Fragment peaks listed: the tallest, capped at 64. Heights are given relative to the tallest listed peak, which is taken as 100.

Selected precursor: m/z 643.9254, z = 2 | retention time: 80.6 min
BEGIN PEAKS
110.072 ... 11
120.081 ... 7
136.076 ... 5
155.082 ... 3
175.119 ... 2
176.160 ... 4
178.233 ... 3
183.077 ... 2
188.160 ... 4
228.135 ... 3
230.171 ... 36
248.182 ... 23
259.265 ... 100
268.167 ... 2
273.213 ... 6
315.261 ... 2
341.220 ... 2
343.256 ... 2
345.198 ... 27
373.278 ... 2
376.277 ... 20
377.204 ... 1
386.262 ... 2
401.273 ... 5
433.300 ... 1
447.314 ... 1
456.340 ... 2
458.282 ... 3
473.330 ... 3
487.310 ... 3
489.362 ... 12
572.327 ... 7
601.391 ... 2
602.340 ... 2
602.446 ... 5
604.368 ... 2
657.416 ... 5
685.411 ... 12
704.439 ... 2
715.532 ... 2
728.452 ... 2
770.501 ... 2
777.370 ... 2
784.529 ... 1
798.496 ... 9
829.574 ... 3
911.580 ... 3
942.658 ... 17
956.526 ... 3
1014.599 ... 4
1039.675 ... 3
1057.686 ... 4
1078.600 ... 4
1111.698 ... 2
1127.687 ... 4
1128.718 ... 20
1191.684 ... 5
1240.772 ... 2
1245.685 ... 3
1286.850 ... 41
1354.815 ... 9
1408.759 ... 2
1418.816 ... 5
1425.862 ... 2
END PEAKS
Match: [TMT6plex]-N[Deamidated]LNLILK[TMT6plex]
Match probability: 0.99
Theoretical neutral mass: 1285.8375 Da | Precursor mass error: -1.0 ppm | Species: Bacillus subtilis | Neutral mass: 1285.836 Da | Order not shown by the fragments: none
Fragment assignments:
BEGIN PEAKS
110.072 ... 11 ?
120.081 ... 7 ?
136.076 ... 5 ?
155.082 ... 3 ?
175.119 ... 2 ?
176.160 ... 4 ?
178.233 ... 3 ?
183.077 ... 2 ?
188.160 ... 4 ?
228.135 ... 3 ?
230.171 ... 36 tag ion
248.182 ... 23 ?
259.265 ... 100 ?
268.167 ... 2 ?
273.213 ... 6 ?
315.261 ... 2 ?
341.220 ... 2 LNL internal
343.256 ... 2 ?
345.198 ... 27 b1
373.278 ... 2 ?
376.277 ... 20 y1
377.204 ... 1 ?
386.262 ... 2 ?
401.273 ... 5 ?
433.300 ... 1 ?
447.314 ... 1 ?
456.340 ... 2 ?
458.282 ... 3 b2
473.330 ... 3 ?
487.310 ... 3 ?
489.362 ... 12 y2
572.327 ... 7 b3
601.391 ... 2 ?
602.340 ... 2 ?
602.446 ... 5 y3
604.368 ... 2 ?
657.416 ... 5 a4
685.411 ... 12 b4
704.439 ... 2 ?
715.532 ... 2 y4
728.452 ... 2 ?
770.501 ... 2 a5
777.370 ... 2 ?
784.529 ... 1 ?
798.496 ... 9 b5
829.574 ... 3 y5
911.580 ... 3 b6
942.658 ... 17 y6
956.526 ... 3 ?
1014.599 ... 4 ?
1039.675 ... 3 ?
1057.686 ... 4 ?
1078.600 ... 4 ?
1111.698 ... 2 ?
1127.687 ... 4 ?
1128.718 ... 20 ?
1191.684 ... 5 ?
1240.772 ... 2 ?
1245.685 ... 3 ?
1286.850 ... 41 precursor
1354.815 ... 9 ?
1408.759 ... 2 ?
1418.816 ... 5 ?
1425.862 ... 2 ?
END PEAKS

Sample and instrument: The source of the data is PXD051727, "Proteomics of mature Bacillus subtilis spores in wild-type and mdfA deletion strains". organism=Bacillus subtilis PY79. Sample conditions: strain: PY79; material: mature spores; extract: high pH reversed-phase peptide fraction; fraction: 6. Enzyme used for proteolysis: trypsin. MS/MS acquired on Orbitrap Fusion.